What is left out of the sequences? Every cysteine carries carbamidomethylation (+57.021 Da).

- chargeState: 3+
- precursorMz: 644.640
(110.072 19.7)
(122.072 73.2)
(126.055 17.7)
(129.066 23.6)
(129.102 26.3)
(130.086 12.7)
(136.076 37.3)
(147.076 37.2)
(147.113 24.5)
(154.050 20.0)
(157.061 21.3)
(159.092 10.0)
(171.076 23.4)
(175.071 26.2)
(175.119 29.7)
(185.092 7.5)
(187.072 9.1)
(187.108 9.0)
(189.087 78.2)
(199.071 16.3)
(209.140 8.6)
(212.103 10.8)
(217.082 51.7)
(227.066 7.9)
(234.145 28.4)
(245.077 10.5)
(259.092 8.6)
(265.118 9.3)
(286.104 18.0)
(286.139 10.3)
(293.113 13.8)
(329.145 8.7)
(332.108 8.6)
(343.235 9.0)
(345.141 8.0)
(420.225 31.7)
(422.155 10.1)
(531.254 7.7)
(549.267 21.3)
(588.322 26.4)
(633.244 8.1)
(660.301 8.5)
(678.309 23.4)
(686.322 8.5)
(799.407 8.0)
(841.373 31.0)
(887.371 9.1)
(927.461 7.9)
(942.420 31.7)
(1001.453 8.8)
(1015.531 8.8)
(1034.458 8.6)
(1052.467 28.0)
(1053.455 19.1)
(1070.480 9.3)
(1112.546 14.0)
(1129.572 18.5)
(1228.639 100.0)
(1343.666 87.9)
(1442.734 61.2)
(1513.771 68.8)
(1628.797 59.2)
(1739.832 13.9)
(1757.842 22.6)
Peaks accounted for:
175.119,y1 +R
588.322,y4 +EQR
1015.531,y8
1129.572,y9 +N
1228.639,y10 +V
1343.666,y11 +D
1442.734,y12 +V
1513.771,y13 +A
1628.797,y14 +D
1757.842,y15 +E
175.071,b2 +SS
686.322,y5-17
799.407,y6-17
927.461,y7-17
1112.546,y9-17
1739.832,y15-18
157.061,b2-18
286.104,b3-18
147.076,a2
187.072,internal DA
189.087,internal SE-28
199.071,internal SE-18
217.082,internal SE
227.066,internal ED-18
245.077,internal ED
286.139,internal DAV
329.145,internal DVN
332.108,internal SED
Candidate sequences:
- SSEDAVDVNAQIDEQRR, 0.99
Calculated mass: 1930.8981 Da | Intensity explained: 56% | Neutral mass: 1930.898 Da | Order not fixed by the main ion series: A10-D13, E14-R16

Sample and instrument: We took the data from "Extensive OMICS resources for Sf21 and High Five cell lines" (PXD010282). Organisms in this study: Spodoptera frugiperda and Trichoplusia ni. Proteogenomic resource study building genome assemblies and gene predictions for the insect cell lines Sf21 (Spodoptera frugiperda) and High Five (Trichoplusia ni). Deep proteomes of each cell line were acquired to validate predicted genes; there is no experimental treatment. Experimental condition: strain: Sf21; material: cells; extract: tryptic peptides, high pH reversed-phase prefractionated; method: MaxQuant Andromeda peak list, HCD FTMS. The sample was digested using trypsin. Charge deconvolution was applied to those fragments whose charge was readable.